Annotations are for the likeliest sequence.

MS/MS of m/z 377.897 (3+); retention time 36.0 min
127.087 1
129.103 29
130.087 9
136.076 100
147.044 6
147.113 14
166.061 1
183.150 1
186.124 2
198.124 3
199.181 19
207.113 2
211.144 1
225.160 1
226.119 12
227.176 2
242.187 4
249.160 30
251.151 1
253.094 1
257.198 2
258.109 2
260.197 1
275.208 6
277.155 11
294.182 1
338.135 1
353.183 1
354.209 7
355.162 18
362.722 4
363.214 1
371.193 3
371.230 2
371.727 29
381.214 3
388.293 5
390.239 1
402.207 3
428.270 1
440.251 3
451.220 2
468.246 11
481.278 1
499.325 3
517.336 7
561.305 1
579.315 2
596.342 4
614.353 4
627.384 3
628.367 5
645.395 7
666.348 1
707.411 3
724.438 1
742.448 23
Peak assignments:
- y1-18, 129.10
- y1-17, 130.09
- immonium Y, 136.08
- y1, 147.11
- internal IP-28, 183.15
- internal PQ-28, 198.12
- internal LI-28, 199.18
- internal IP, 211.14
- internal PQ, 226.12
- internal LI, 227.18
- internal LK, 242.19
- a2, 249.16
- y2-18, 257.20
- internal QE, 258.11
- y2, 275.21
- b2, 277.16
- internal QEL-18, 353.18
- internal PQE, 355.16
- y6-18(2+), 362.72
- y6-17(2+), 363.21
- internal QEL, 371.19
- internal ELK, 371.23
- y6(2+), 371.73
- y3, 388.29
- b3, 390.24
- y7(2+), 428.27
- internal IPQE, 468.25
- y4-18, 499.33
- y4, 517.34
- internal PQELK, 596.34
- y5-18, 627.38
- y5-17, 628.37
- y5, 645.40
- y6-18, 724.44
- y6, 742.45
Candidate: YLIPQELKK
Confidence in the match: near certain
Theoretical neutral mass: 1130.6699 Da | Matched intensity: 88% | Bonds covered: 7 of 8 | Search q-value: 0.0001 | Protein match: Lon protease (lon, A0AA86AM78) | Residues: 516-524 | Protein's organism: Sulfurospirillum multivorans | Precursor neutral mass: 1130.669 Da | Residues the ladder does not order: Y1-L2

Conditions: The study covers Sulfurospirillum multivorans and Sulfurospirillum cavolei NBRC 109482. Conditions of this sample: material: cells; extract: crude extract, short SDS gel cleanup. Enzyme used for proteolysis: trypsin. Note that the data were acquired on Orbitrap Fusion with HCD fragmentation.